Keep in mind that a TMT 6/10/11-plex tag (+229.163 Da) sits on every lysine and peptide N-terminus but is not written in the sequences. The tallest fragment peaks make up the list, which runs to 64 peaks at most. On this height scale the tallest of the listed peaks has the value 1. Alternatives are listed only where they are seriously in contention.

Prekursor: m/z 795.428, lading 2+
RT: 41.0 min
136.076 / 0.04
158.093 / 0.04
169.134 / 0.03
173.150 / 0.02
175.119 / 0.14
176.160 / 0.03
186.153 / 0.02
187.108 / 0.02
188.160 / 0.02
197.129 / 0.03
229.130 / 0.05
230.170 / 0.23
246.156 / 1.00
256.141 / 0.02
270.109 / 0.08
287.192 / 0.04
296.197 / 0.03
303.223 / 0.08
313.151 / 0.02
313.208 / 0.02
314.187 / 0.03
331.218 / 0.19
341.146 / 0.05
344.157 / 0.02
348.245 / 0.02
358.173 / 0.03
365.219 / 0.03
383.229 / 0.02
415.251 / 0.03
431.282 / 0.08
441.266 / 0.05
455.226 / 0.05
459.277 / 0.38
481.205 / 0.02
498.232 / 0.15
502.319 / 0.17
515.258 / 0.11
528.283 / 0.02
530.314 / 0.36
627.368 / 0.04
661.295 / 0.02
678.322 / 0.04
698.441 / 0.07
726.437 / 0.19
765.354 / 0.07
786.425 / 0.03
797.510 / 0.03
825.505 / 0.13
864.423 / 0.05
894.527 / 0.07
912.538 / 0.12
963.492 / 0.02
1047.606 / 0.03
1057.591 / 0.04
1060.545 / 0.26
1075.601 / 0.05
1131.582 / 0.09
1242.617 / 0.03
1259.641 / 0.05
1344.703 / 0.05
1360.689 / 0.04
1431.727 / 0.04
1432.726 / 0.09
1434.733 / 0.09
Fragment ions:
- immonium Y, 136.076
- y1-17, 158.093
- internal PV-28, 169.134
- y1, 175.119
- internal VS, 187.108
- internal PV, 197.129
- y2-17, 229.130
- whole tag, 230.170
- y2, 246.156
- internal PGD, 270.109
- internal PVV, 296.197
- a1, 303.223
- b1, 331.218
- internal PGDA, 341.146
- y3-17, 344.157
- internal PVVS, 383.229
- a2, 431.282
- b2-18, 441.266
- b2, 459.277
- y5-17, 498.232
- a3, 502.319
- y5, 515.258
- b3, 530.314
- b4, 627.368
- y6-17, 661.295
- y6, 678.322
- a5, 698.441
- b5, 726.437
- y7, 765.354
- precursor-18^2, 786.425
- a6, 797.510
- b6, 825.505
- y8, 864.423
- b7-18, 894.527
- b7, 912.538
- y9, 963.492
- a8, 1047.606
- b8-18, 1057.591
- y10, 1060.545
- b8, 1075.601
- y11, 1131.582
- y12-17, 1242.617
- y12, 1259.641
- b11, 1344.703
Proposed sequence: TQAPVVSYPGDAR - almost certain
Mods: only the fixed ones
Matched intensity: 88%
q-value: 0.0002
Neutral mass: 1588.841 Da

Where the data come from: Source organism: Drosophila melanogaster. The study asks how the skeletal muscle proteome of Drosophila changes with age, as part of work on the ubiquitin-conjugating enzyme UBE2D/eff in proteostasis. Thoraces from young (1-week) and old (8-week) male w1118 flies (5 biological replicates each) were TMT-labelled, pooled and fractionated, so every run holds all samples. Sample details: run type: fraction series; strain: w1118; material: thorax (skeletal muscle), male; mixed conditions: age 1 week and 8 weeks; fraction: 13. The peptides come from proteins digested with trypsin. The peptide ions were fragmented by HCD; the mass spectrometer was Orbitrap Fusion.